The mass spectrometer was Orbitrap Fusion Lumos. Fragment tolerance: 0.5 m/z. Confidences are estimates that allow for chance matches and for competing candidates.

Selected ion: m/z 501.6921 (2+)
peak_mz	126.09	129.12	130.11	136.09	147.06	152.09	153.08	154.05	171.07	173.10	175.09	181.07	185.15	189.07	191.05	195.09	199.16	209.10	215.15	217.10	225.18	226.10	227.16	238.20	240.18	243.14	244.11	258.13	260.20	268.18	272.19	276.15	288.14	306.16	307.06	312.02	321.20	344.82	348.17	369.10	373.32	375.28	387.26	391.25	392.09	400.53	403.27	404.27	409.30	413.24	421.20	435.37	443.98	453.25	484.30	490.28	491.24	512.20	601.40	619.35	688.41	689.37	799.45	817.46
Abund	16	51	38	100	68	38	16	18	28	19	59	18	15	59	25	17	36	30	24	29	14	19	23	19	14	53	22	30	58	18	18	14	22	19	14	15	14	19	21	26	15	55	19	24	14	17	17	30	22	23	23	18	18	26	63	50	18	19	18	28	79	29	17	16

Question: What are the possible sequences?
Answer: {"SES[+79.9663]EDSIR": "good, 95%"}

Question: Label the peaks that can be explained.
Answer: 175.09 y1 | 288.14 y2 | 375.28 y3 | 490.28 y4 | 619.35 y5 | 217.10 b2 | 688.41 y6-H3PO4 | 817.46 y7-H3PO4 | 199.16 b2-H2O | 189.07 a2 | 491.24 y4 M+1 | 689.37 y6-H3PO4 M+1

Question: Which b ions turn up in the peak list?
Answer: b2.

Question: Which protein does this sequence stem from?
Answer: Sodium channel protein type 1 subunit alpha (Scn1a, A2APX8), residues 523 to 530.

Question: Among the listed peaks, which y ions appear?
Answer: y1, y2, y3, y4 and y5.

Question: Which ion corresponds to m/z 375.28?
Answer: The ion at m/z 375.28 is y3, corresponding to the last 3 residues (SIR), charge 1+.